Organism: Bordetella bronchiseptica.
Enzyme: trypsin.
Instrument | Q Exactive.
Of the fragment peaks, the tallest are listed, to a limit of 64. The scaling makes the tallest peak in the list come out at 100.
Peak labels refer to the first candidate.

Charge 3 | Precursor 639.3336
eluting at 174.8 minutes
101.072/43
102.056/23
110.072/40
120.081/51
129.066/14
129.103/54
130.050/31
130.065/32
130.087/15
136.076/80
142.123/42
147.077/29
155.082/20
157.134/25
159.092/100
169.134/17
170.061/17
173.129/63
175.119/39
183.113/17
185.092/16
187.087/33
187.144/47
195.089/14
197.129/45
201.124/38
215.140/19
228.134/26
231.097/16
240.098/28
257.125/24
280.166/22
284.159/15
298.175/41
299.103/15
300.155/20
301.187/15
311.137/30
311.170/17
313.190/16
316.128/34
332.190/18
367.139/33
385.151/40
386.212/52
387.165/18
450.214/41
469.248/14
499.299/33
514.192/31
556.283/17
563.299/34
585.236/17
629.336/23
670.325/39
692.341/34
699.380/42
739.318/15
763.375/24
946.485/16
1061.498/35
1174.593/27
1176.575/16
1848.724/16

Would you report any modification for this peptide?
No modifications to list.

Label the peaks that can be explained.
101.072 -> immonium Q; 110.072 -> immonium H; 129.066 -> y1-H2O; 130.050 -> y1-NH3; 136.076 -> immonium Y; 147.077 -> y1; 187.144 -> a2; 197.129 -> b2-H2O; 215.140 -> b2; 298.175 -> b3-H2O; 300.155 -> AID internal; 332.190 -> y3; 469.248 -> y4; 556.283 -> y5; 670.325 -> y6; 946.485 -> y8; 1061.498 -> y9; 1174.593 -> y10

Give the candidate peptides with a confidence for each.
ITTVQQAIDYINSHGKQ (0.99)

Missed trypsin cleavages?
No cut occurred after K16, so the count is 1.

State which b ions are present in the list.
b2.

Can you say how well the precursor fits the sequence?
Calculation gives m/z 639.3339, hence an error of -0.5 ppm.